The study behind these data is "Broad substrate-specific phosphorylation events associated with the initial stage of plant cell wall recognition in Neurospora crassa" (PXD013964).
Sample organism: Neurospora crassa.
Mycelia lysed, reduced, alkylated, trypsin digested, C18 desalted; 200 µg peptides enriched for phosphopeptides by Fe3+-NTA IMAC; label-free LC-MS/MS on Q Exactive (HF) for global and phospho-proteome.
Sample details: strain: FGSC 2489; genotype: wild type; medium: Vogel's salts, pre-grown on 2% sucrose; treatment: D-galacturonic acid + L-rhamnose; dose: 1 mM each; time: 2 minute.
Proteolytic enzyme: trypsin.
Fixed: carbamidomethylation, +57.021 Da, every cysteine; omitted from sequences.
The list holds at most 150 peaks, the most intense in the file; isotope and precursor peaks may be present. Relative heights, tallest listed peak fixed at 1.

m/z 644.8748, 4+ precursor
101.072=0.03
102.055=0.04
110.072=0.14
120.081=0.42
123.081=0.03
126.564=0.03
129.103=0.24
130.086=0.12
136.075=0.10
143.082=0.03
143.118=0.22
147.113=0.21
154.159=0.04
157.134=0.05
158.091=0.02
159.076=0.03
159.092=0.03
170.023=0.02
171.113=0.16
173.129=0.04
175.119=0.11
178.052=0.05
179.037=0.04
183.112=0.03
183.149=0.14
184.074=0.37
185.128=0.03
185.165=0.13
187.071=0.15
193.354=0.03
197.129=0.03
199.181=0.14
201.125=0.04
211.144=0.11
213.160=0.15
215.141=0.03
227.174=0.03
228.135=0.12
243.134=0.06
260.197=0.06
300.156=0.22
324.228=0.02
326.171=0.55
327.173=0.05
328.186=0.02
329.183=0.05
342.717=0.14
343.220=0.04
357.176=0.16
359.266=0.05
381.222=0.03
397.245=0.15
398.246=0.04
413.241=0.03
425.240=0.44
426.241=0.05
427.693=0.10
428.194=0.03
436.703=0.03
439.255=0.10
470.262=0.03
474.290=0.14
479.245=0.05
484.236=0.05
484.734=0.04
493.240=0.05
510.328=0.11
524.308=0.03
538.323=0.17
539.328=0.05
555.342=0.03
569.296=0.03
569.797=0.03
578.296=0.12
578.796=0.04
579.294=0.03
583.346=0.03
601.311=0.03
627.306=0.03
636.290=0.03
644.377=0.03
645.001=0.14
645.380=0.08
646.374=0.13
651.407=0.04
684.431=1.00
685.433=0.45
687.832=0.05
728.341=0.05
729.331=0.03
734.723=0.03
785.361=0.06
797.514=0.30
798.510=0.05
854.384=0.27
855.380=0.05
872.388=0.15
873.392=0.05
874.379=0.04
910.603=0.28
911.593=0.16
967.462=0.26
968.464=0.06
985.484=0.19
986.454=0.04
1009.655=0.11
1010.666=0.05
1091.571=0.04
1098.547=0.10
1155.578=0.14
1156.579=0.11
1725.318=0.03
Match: AIM(+15.99)HSTAGSLIGIGEIVLLPLDVLK
Probability: 99%
Modified residues: oxidation on M3; Theoretical neutral mass: 2575.4659 Da; Cleavages seen: 15 of 24; Organism: Neurospora crassa; Observed mass: 2575.470 Da
Peaks accounted for: 102.055 imm. E | 110.072 imm. H | 129.103 y1-H2O | 130.086 y1-NH3 | 143.118 internal-IG-CO | 147.113 y1 | 157.134 a2 | 159.076 internal-GE-CO | 171.113 internal-IG | 173.129 internal-SL-CO | 183.112 internal-SL-H2O | 183.149 internal-LP-CO | 185.128 b2 | 185.165 internal-IV-CO | 187.071 internal-GE | 199.181 internal-LI-CO | 201.125 internal-SL | 211.144 internal-LP | 213.160 internal-IV | 215.141 internal-EI-CO | 227.174 internal-LI | 228.135 internal-GIG | 243.134 internal-EI | 260.197 y2 | 300.156 internal-IGE | 324.228 internal-LLP | 326.171 internal-PLD | 327.173 internal-PLD+i | 328.186 internal-LDV | 329.183 internal-AGSL | 342.717 y6²⁺ | 343.220 y6²⁺+i | 357.176 internal-GIGE | 359.266 y3 | 413.241 internal-IGEI | 425.240 internal-PLDV | 426.241 internal-PLDV+i | 427.693 b9-H2O²⁺ | 428.194 b9-H2O²⁺+i | 436.703 b9²⁺ | 439.255 internal-LPLD | 474.290 y4 | 484.236 b10-H2O²⁺ | 484.734 b10-H2O²⁺+i | 493.240 b10²⁺ | 538.323 internal-PLDVL | 539.328 internal-PLDVL+i | 569.296 b12-H2O²⁺ | 569.797 b12-H2O²⁺+i | 578.296 b12²⁺ | 578.796 b12²⁺+i | 579.294 b12²⁺+2i | 684.431 y6 | 685.433 y6+i | 728.341 b7 | 785.361 b8 | 797.514 y7 | 798.510 y7+i | 854.384 b9-H2O | 855.380 b9-H2O+i | 872.388 b9 | 873.392 b9+i | 910.603 y8 | 967.462 b10-H2O | 968.464 b10-H2O+i | 985.484 b10 | 1009.655 y9 | 1010.666 y9+i | 1098.547 b11 | 1155.578 b12 | 1156.579 b12+i